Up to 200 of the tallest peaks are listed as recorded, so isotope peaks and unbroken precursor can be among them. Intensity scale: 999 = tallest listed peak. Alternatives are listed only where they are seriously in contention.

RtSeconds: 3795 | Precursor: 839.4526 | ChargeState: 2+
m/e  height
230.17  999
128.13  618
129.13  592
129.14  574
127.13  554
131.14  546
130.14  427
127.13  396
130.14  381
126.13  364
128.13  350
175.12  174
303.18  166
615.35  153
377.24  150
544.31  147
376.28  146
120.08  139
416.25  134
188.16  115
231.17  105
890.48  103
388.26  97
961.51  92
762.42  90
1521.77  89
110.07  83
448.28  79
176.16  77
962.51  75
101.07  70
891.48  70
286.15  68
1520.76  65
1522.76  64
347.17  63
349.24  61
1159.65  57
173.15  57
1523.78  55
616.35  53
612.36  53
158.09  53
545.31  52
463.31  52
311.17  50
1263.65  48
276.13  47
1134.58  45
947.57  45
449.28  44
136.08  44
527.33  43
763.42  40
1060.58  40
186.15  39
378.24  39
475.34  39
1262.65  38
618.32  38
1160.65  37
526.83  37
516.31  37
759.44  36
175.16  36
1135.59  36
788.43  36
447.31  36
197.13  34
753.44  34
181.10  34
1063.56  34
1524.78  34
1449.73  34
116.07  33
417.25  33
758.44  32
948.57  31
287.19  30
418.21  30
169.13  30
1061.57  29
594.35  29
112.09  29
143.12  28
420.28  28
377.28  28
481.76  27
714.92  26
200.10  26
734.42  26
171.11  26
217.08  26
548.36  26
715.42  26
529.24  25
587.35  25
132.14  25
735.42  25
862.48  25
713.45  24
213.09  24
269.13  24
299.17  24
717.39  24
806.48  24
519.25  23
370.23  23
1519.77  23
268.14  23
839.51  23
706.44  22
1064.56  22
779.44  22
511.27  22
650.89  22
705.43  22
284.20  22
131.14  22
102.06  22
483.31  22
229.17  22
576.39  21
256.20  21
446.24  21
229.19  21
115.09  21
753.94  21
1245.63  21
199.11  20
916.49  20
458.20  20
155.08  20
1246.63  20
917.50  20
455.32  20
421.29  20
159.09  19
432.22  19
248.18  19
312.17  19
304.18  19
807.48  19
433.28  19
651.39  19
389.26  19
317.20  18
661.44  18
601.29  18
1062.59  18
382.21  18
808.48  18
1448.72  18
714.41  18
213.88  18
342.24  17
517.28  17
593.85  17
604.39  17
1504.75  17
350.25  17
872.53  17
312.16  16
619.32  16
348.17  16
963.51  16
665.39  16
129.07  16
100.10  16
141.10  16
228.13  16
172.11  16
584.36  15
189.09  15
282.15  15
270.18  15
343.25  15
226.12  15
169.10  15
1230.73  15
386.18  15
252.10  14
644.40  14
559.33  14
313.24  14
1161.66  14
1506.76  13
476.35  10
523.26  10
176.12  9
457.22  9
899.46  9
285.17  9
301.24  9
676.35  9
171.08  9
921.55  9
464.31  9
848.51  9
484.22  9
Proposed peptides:
  (+229.16)-WQAFQAVVSEQR (99%)
Modifications: a TMT 6/10/11-plex tag on the N-terminus
Calculated mass: 1676.8837 Da
Mass error: +4.1 ppm
Explained intensity: 70%
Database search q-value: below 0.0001
Protein: Spectrin beta chain, erythrocytic (Sptb, P15508)
Position in protein: 928-939
Precursor neutral mass: 1676.891 Da
Residues whose order the peaks leave open: none
Annotation: {"230.17": "whole tag", "128.13": "tag reporter", "129.13": "tag reporter", "129.14": "tag reporter", "127.13": "tag reporter", "131.14": "tag reporter", "130.14": "tag reporter", "127.13": "tag reporter", "130.14": "tag reporter", "126.13": "tag reporter", "128.13": "tag reporter", "175.12": "y1", "303.18": "y2", "615.35": "b3", "544.31": "b2", "120.08": "imm(F)", "416.25": "b1", "231.17": "whole tag 13C", "890.48": "b5", "388.26": "a1", "961.51": "b6", "762.42": "b4", "962.51": "b6 13C", "101.07": "imm(Q)", "891.48": "b5 13C", "286.15": "y2-NH3", "347.17": "int(QAF)", "1159.65": "b8", "616.35": "b3 13C", "158.09": "y1-NH3", "545.31": "b2 13C", "1263.65": "y11 13C", "1134.58": "y10", "763.42": "b4 13C", "1060.58": "b7", "1262.65": "y11", "618.32": "y5", "1160.65": "b8 13C", "516.31": "a2", "1135.59": "y10 13C", "788.43": "y7", "1063.56": "y9", "417.25": "b1 13C", "418.21": "int(AFQA)", "112.09": "imm(R-NH3)", "734.42": "a4", "587.35": "a3", "132.14": "tag reporter 13C", "735.42": "a4 13C", "862.48": "a5", "299.17": "int(QAV)", "717.39": "y6", "519.25": "y4", "1064.56": "y9 13C", "131.14": "tag reporter", "102.06": "imm(E)", "446.24": "int(FQAV)", "1245.63": "y11-NH3", "916.49": "y8", "1246.63": "y11-NH3 13C", "159.09": "imm(W)", "432.22": "y3", "304.18": "y2 13C", "389.26": "a1 13C", "601.29": "y5-NH3", "619.32": "y5 13C", "348.17": "int(QAF) 13C", "963.51": "b6 13C2", "270.18": "int(AVV)", "1161.66": "b8 13C2", "176.12": "y1 13C", "899.46": "y8-NH3", "285.17": "y2-H2O"}

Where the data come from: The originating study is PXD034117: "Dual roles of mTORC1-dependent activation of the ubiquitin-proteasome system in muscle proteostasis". Organism: Mus musculus. Experimental condition: material: skeletal muscle. enzyme=trypsin. The instrument in this experiment was Q Exactive HF.